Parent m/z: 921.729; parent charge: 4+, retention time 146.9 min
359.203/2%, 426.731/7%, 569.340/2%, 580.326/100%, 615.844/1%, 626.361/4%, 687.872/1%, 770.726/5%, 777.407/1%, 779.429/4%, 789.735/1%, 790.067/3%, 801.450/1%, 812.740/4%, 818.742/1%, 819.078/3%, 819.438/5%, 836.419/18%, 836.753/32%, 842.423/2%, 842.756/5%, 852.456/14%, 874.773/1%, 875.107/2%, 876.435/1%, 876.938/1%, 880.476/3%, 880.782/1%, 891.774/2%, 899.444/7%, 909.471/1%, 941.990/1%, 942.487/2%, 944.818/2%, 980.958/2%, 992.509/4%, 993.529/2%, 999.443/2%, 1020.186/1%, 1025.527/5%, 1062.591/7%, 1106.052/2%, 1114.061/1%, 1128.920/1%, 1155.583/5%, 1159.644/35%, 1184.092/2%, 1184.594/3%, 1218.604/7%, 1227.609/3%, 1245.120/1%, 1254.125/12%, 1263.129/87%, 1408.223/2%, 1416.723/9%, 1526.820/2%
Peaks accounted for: 359.203 is y3+ +PSR; 569.340 is y5+ +PL; 626.361 is y6+ +G; 852.456 is y8+ +PE; 426.731 is y8++; 1062.591 is y10+ +PL; 1159.644 is y11+ +P; 580.326 is y11++; 615.844 is y12++ +A; 687.872 is y14++ +GS; 1128.920 is y31+++; 1106.052 is b19++; 1155.583 is b20++ +V; 1184.092 is b21++ +G; 1227.609 is b22++ +S; 1263.129 is b23++ +A; 1416.723 is b26++ +PPL; 992.509 is y19-H2O++; 1114.061 is y21-NH3++; 1218.604 is b22-H2O++; 1254.125 is b23-H2O++; 1408.223 is b26-NH3++; 1184.594 is b21++ isotope
Possible peptides: {"ALDPSTEPLIFQQLEIDHYVGSAPPLPEGPLPSR": 0.90}
Modifications: none
Elemental formula: C168H259N41O52
Monoisotopic mass: 3682.8883 Da
Share of listed intensity explained: 71%
Cleavages seen: 11 of 33
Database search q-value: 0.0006
Precursor neutral mass: 3682.887 Da
Stretches of unproven order: A1-D3, P4-Y19, P25-L26, P27-E28, P30-L31, P32-R34

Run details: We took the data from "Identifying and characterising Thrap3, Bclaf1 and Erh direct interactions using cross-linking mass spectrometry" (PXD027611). The sample under study is from Mus musculus. Sample conditions: strain: mouse embryonic stem cells; material: nuclear extract; treatment: DSSO cross-linking; extract: anti-ARID1A immunoprecipitation, high-pH reversed-phase fractionated. Digested with trypsin. The peptide ions were fragmented by CID; the mass spectrometer was Orbitrap Fusion Lumos.